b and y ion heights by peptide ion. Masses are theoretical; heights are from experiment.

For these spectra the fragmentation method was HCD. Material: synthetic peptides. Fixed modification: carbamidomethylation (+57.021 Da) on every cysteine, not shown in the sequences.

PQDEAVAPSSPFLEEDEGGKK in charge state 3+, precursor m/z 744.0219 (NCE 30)
624.809[100%](y11 2+) 711.331[86%](b7) 760.367[74%](y14 2+)
1248.611[71%](y11) 891.405[65%](y8) 1004.490[61%](y9)
640.294[57%](b6) 341.146[49%](b3) 226.119[43%](b2)
541.225[37%](b5) 762.363[37%](y7) 668.325[34%](y12 2+)
1151.558[31%](y10) 518.293[28%](y5) 633.320[27%](y6)
795.886[25%](y15 2+) 147.113[25%](y1) 1519.728[20%](y14)
982.448[20%](b10) 470.188[18%](b4) 389.251[15%](y4)
1226.569[11%](b12) 502.748[10%](y9 2+) 1422.675[9%](y13)
711.841[8%](y13 2+)

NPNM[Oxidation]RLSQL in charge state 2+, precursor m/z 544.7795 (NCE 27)
487.758[100%](y8 2+) 479.232[33%](b8 2+) 877.456[26%](y7)
763.413[17%](y6) 132.102[15%](y1) 829.398[14%](b7)
212.103[12%](b2) 742.366[11%](b6) 260.160[9%](y2)
957.457[9%](b8) 415.203[7%](b7 2+) 616.378[6%](y5)
439.232[6%](y7 2+)

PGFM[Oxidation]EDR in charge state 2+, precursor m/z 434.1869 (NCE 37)
175.119[100%](y1) 155.081[74%](b2) 290.146[60%](y2)
770.314[42%](y6) 419.188[25%](y3) 566.224[17%](y4)
302.150[14%](b3) 713.292[9%](y5) 449.185[4%](b4)

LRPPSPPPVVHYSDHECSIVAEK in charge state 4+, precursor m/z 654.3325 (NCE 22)
935.444[100%](y16 2+) 935.450[100%](y8) 688.667[75%](y18 3+)
551.330[73%](b5) 373.221[67%](b7 2+) 983.970[54%](y17 2+)
837.383[45%](y14 2+) 324.695[43%](b6 2+) 782.379[40%](y21 3+)
787.849[40%](y13 2+) 603.641[35%](b16 3+) 984.973[33%](b17 2+)
525.568[31%](y13 3+) 589.346[29%](b11 2+) 719.319[15%](y12 2+)
886.917[14%](y15 2+) 656.984[14%](b17 3+) 471.282[14%](b9 2+)
520.816[13%](b10 2+) 771.907[12%](b14 2+) 147.113[12%](y1)
823.406[11%](b22 3+) 806.408[11%](y7) 723.690[10%](b19 3+)
558.591[10%](y14 3+) 637.788[9%](y11 2+) 421.748[9%](b8 2+)
623.965[8%](y16 3+)

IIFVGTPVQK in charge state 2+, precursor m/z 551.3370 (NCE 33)
875.499[100%](y8) 629.362[76%](y6) 471.293[73%](y4)
227.175[62%](b2) 728.430[43%](y7) 728.434[43%](b7)
374.240[20%](y3) 374.244[20%](b3) 275.171[14%](y2)
572.340[8%](y5) 988.583[6%](y9) 147.113[5%](y1)
438.253[1%](y8 2+) 473.312[1%](b4)